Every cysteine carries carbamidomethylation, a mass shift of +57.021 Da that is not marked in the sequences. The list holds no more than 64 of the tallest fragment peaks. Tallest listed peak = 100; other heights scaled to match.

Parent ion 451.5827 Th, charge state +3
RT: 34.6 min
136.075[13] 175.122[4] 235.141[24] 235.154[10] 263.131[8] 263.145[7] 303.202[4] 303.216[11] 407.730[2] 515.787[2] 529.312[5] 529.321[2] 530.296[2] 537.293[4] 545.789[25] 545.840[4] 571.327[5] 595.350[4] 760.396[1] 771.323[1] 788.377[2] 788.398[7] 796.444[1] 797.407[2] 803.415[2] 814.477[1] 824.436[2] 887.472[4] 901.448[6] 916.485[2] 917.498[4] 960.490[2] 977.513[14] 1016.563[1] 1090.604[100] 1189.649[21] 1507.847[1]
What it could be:
* YVLYREPEKR | 0.99
Modified residues: none
Elemental formula: C62H97N17O17
Calculated mass: 1351.7248 Da
Error: +1.1 ppm
Matched intensity: 65%
Organism: Fasciola hepatica
Fragment ions:
175.122 y1
303.216 y2
529.312 y4
407.730 y6²⁺
977.513 y7
1090.604 y8
1189.649 y9
824.436 b6
796.444 y6-H2O
960.490 y7-NH3
537.293 y8-NH3²⁺
235.141 a2
136.075 imm Y

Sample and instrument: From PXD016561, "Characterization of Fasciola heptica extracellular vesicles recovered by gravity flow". organism=Fasciola hepatica. Experimental condition: material: extracellular vesicles from excretory-secretory products; time: adult stage, 5 h culture; extract: gravity flow dialysis isolation. The digesting enzyme was trypsin.